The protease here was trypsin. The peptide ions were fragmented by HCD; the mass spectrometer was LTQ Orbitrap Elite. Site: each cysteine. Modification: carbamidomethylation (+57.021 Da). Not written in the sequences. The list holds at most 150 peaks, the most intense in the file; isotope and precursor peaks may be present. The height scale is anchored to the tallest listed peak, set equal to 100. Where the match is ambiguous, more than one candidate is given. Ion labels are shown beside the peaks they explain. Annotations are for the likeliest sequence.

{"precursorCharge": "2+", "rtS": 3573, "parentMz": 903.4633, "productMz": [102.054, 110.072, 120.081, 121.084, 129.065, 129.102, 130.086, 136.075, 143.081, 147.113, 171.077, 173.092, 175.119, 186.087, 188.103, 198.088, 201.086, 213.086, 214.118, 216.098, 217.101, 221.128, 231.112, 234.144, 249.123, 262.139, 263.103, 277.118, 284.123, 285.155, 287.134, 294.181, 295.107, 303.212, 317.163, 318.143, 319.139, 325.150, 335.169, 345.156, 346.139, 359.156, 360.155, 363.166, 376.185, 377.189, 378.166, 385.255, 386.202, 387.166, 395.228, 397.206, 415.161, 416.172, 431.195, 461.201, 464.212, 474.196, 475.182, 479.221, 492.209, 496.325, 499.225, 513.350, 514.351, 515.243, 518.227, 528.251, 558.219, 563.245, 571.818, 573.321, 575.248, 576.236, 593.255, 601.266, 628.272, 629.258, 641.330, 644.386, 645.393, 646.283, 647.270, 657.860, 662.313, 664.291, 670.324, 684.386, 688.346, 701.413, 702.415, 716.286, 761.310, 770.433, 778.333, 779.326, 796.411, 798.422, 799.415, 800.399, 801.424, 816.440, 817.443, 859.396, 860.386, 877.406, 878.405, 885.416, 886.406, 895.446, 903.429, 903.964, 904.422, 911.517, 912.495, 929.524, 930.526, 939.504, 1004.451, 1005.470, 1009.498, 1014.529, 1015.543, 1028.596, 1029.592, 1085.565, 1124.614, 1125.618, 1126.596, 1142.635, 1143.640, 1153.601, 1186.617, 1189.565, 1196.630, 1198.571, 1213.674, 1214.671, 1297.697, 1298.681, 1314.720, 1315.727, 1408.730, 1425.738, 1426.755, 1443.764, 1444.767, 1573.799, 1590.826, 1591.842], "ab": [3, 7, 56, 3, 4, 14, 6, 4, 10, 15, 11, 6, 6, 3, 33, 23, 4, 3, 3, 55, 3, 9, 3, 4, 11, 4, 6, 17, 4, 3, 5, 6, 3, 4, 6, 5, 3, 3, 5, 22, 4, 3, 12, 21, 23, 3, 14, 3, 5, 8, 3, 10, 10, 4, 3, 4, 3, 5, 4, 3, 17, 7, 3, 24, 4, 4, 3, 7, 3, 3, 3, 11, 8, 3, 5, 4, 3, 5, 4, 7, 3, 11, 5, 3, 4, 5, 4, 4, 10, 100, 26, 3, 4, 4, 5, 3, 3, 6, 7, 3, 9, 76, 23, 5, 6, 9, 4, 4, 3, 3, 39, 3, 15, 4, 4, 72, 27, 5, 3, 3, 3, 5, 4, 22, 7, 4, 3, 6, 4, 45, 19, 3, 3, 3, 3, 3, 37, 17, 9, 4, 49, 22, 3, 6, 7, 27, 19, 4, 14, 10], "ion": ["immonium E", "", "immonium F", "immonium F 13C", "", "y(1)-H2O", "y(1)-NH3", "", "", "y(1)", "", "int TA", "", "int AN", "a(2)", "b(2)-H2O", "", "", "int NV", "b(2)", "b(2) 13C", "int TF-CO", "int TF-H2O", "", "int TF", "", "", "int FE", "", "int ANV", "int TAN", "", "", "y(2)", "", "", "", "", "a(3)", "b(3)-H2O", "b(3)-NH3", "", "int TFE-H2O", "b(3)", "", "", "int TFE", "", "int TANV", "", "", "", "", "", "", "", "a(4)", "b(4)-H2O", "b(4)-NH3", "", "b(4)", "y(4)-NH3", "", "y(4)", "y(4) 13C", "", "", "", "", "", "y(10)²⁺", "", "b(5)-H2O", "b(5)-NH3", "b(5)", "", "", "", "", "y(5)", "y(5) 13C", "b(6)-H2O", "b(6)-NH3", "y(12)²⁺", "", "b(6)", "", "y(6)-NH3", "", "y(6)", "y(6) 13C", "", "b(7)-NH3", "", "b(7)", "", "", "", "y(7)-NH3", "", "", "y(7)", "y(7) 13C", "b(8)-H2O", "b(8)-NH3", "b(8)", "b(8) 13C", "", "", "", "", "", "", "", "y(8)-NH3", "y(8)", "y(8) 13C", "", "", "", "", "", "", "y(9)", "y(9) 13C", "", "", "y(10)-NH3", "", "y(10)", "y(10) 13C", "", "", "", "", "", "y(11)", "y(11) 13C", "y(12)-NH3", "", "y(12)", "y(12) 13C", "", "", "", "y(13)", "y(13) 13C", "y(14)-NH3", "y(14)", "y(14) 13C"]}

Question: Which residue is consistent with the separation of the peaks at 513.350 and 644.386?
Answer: It works out to 131.036, which fits methionine (M) (residue mass 131.040).

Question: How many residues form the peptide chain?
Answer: A total of 16 residues.

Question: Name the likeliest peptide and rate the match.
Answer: NTFETANVIN(+0.98)GMPLRK [firm]

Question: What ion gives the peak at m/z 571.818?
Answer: m/z 571.818 = y(10)²⁺; the last 10 residues (NVINGMPLRK), charge 2+.

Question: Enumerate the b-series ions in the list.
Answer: b2, b3, b4, b5, b6, b7 and b8.

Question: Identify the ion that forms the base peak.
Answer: Peak at m/z 701.413, assigned y(6): the last 6 residues (GMPLRK), charge 1+.